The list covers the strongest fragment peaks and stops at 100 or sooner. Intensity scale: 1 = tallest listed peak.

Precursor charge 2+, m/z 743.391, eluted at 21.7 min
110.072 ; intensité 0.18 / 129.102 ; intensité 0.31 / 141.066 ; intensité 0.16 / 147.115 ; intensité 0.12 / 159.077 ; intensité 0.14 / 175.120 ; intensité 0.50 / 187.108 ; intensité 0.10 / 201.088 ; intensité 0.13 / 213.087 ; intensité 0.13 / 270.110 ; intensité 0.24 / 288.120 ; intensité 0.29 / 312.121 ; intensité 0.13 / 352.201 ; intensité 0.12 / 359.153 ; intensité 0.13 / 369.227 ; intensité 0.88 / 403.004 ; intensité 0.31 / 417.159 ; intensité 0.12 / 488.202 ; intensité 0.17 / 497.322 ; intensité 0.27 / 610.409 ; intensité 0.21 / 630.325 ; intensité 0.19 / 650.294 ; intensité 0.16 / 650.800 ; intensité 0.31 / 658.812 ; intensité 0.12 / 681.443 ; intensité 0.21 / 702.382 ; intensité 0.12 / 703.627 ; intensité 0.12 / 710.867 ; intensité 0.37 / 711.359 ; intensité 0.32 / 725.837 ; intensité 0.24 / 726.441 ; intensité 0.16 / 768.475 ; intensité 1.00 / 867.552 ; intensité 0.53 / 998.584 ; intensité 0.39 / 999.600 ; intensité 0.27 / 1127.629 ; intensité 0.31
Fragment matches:
* 175.120 = y(1) +R
* 369.227 = y(3) +PP
* 497.322 = y(4) +K
* 610.409 = y(5) +I
* 681.443 = y(6) +A
* 768.475 = y(7) +S
* 867.552 = y(8) +V
* 998.584 = y(9) +M
* 1127.629 = y(10) +E
* 159.077 = b(2) +AS
* 288.120 = b(3) +E
* 359.153 = b(4) +A
* 488.202 = b(5) +E
* 352.201 = y(3)-NH3
* 141.066 = b(2)-H2O
* 270.110 = b(3)-H2O
* 187.108 = VS internal
* 201.088 = EA internal
Best candidate: ASEAEMVSAIKPPR [0.99]
Modifications: none | Formula: C63H108N18O21S | Calculated monoisotopic mass: 1484.7657 Da | Share of listed intensity explained: 61% | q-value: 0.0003 | Protein's organism: Homo sapiens | Stretches of unproven order: A1-S2

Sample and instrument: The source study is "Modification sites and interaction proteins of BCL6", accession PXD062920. Sample species: Homo sapiens. The study maps post-translational modification sites of the transcriptional repressor BCL6 and identifies its interacting proteins. BCL6 immunocomplexes were separated by gel, and the BCL6 band was excised and analysed by mass spectrometry. Sample conditions: material: BCL6 immunocomplex gel band; extract: BCL6 immunoprecipitation, in-gel trypsin digest; treatment: bait: BCL6. The protein sample was treated with trypsin for digestion. Measured on Orbitrap Fusion Lumos (HCD).